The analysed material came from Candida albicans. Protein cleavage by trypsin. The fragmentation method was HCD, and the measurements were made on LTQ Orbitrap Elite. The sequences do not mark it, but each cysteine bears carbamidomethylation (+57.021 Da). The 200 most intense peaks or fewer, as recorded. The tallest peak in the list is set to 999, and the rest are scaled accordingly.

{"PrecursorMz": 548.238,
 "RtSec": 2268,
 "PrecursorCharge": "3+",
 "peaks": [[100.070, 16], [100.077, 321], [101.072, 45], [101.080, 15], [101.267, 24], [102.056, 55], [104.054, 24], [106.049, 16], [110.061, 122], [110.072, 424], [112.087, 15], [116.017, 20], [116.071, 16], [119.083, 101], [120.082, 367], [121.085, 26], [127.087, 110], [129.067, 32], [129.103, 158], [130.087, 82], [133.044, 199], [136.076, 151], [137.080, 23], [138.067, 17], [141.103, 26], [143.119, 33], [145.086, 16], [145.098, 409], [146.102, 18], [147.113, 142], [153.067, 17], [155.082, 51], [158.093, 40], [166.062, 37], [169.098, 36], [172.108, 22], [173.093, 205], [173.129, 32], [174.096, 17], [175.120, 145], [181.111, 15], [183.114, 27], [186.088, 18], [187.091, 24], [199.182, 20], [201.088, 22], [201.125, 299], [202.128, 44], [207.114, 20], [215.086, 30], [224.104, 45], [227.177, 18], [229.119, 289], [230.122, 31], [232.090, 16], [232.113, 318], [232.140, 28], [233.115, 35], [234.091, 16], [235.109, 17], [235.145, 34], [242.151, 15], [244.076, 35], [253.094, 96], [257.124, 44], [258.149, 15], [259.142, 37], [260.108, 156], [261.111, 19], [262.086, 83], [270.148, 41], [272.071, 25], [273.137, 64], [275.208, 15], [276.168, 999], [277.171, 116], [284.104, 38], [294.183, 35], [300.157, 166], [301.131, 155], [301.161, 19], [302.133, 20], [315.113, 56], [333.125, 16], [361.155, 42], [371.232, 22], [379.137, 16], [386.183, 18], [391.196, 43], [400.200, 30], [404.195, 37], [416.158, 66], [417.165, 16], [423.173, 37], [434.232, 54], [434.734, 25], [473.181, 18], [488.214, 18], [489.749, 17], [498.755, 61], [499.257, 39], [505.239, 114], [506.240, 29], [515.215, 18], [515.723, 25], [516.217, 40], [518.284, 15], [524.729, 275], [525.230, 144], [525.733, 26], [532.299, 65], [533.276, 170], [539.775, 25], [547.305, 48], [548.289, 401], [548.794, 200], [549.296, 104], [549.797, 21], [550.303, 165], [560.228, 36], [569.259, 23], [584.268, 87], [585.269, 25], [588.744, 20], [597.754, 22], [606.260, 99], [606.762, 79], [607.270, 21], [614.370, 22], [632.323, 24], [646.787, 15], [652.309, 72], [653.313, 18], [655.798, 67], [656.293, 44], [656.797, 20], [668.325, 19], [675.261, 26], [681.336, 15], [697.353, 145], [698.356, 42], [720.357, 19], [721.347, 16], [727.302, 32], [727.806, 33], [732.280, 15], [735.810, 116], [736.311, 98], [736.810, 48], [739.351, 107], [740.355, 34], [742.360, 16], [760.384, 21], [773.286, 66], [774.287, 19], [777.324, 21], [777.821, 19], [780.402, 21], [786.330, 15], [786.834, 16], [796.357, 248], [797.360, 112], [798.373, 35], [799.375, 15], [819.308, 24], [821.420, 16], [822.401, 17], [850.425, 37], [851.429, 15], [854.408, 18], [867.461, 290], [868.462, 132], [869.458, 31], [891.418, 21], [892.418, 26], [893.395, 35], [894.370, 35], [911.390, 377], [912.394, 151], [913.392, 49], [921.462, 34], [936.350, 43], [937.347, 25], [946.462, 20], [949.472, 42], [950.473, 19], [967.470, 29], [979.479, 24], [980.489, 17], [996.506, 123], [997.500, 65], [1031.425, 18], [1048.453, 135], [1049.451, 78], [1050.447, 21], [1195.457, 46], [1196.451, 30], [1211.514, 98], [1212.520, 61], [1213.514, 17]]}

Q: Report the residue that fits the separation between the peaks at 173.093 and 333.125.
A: The gap amounts to 160.032; the matching residue is cysteine (C) with carbamidomethylation at residue mass 160.031.

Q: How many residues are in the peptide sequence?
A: The peptide has 14 residues.

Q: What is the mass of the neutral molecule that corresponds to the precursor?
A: It comes to 1641.692 Da, via (m/z − 1.00728) × 3.

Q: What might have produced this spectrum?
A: ATCVYHDGSFNDTR
Posterior probability: 0.99

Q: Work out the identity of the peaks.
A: 276.168 is y2; 110.072 is Imm-H; 145.098 is a2; 911.390 is y8; 120.082 is Imm-F; 232.113 is internal CV-CO; 524.729 is y9^2; 796.357 is y7; 173.093 is b2; 133.044 is Imm-C(cam); 260.108 is internal CV; 301.131 is internal YH; 912.394 is y8+i; 136.076 is Imm-Y; 175.120 is y1; 525.230 is y9^2+i; 1048.453 is y9; 277.171 is y2+i; 735.810 is y12^2; 505.239 is y4; 797.360 is y7+i; 606.260 is y10^2; 736.311 is y12^2+i; 1211.514 is y10; 253.094 is internal HD; 262.086 is internal TC; 606.762 is y10^2+i; 1049.451 is y9+i; 652.309 is y5; 655.798 is y11^2; 416.158 is internal YHD; 273.137 is internal YH-CO; 1212.520 is y10+i; 315.113 is b3-H2O; 155.082 is b2-H2O; 913.392 is y8+2i; 736.810 is y12^2+2i; 656.293 is y11^2+i; 391.196 is y3; 361.155 is internal TCV; 158.093 is y1-NH3; 516.217 is y9-NH3^2; 423.173 is internal CVY; 259.142 is y2-NH3; 560.228 is internal CVYH; 233.115 is internal CV-CO+i; 244.076 is internal TC-H2O; 894.370 is y8-NH3; 727.806 is y12-NH3^2+i; 727.302 is y12-NH3^2; 400.200 is internal VYH; 506.240 is y4+i; 675.261 is b12-H2O^2; 525.733 is y9^2+2i; 121.085 is Imm-F+i; 515.723 is y9-H2O^2; 137.080 is Imm-Y+i; 597.754 is y10-NH3^2; 777.324 is y13-H2O^2; 1050.447 is y9+2i; 207.114 is internal SF-CO; 302.133 is internal YH+i; 656.797 is y11^2+2i; 777.821 is y13-H2O^2+i; 261.111 is internal CV+i; 1031.425 is y9-NH3; 488.214 is y4-NH3; 473.181 is internal YHDG; 653.313 is y5+i; 146.102 is a2+i; 1213.514 is y10+2i; 235.109 is internal SF; 174.096 is b2+i; 333.125 is b3; 417.165 is internal YHD+i; 786.834 is y13^2+i; 234.091 is internal TC-CO; 646.787 is y11-H2O^2; 786.330 is y13^2; 112.087 is Imm-R-NH3